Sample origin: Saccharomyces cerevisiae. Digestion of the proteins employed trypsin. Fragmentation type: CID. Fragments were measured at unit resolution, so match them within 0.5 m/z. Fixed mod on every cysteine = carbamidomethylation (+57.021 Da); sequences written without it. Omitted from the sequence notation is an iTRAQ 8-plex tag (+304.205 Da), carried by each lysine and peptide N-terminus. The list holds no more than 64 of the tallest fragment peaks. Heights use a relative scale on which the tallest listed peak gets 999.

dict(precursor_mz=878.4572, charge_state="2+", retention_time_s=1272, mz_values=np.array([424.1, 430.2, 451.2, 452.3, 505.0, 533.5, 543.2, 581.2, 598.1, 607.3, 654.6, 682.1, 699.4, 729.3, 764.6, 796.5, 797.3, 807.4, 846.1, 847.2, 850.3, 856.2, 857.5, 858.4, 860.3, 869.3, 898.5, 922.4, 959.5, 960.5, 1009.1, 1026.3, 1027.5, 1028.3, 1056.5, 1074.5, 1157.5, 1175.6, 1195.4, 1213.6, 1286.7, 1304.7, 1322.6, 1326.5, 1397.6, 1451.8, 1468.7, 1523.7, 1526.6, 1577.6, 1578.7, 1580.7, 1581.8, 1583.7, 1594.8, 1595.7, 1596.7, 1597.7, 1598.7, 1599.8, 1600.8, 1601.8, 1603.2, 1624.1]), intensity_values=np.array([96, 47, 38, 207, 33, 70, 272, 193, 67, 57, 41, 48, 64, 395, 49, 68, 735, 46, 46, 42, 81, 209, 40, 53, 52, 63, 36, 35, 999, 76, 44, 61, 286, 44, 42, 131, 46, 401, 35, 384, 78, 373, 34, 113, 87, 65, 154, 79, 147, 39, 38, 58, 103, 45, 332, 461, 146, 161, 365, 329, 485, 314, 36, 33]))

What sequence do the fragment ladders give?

The precursor has m/z 878.4572 and charge 2+, which gives a neutral mass of 1754.900 Da.

Stepping through the y ions from the C-terminus, beginning from water plus a proton (19.018):
y? 430.2: +411.2 = a gap, left open
y? 543.2: +113.0 = L/I
y? 729.3: +186.1 = a gap consistent with W, or A + D, or E + G, or S + V
y? 858.4: +129.1 = E
y? 959.5: +101.1 = T
y? 1074.5: +115.0 = D
y? 1175.6: +101.1 = T
y? 1304.7: +129.1 = E
What remains between the final y ion and the whole peptide (MH+)? 451.2 = F with the terminal +304.21

b series, read from the N-terminus, starting from a proton (1.007):
b1 452.3: +451.3 = F with the terminal +304.21
b2 581.2: +128.9 = E
b4 797.3: +216.1 = a gap consistent with D + T, or E + S
b5 898.5: +101.2 = T
b6 1027.5: +129.0 = E
b? 1213.6: +186.1 = a gap consistent with W, or A + D, or E + G, or S + V
b? 1326.5: +112.9 = L/I
b? 1397.6: +71.1 = A
b? 1468.7: +71.1 = A
b? 1581.8: +113.1 = L/I
Delta (MH+ - H2O - last b): 156.1 = R

Reading, N- to C-terminus: FETDTE<186.1>LAALR (unresolved stretches are given as masses). Read L as L or I.

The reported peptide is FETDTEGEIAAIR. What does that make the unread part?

The gap of 186.1 is GE, calculated 186.064.
Peptide mass: 1754.899 Da (calculated).

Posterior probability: 0.99
Annotation: 430.2 -> y4 | 452.3 -> b1 | 543.2 -> y5 | 581.2 -> b2 | 729.3 -> y7 | 797.3 -> b4 | 858.4 -> y8 | 898.5 -> b5 | 959.5 -> y9 | 960.5 -> y9 13C | 1027.5 -> b6 | 1028.3 -> b6 13C | 1074.5 -> y10 | 1157.5 -> y11-H2O | 1175.6 -> y11 | 1213.6 -> b8 | 1286.7 -> y12-H2O | 1304.7 -> y12 | 1326.5 -> b9 | 1397.6 -> b10 | 1468.7 -> b11 | 1581.8 -> b12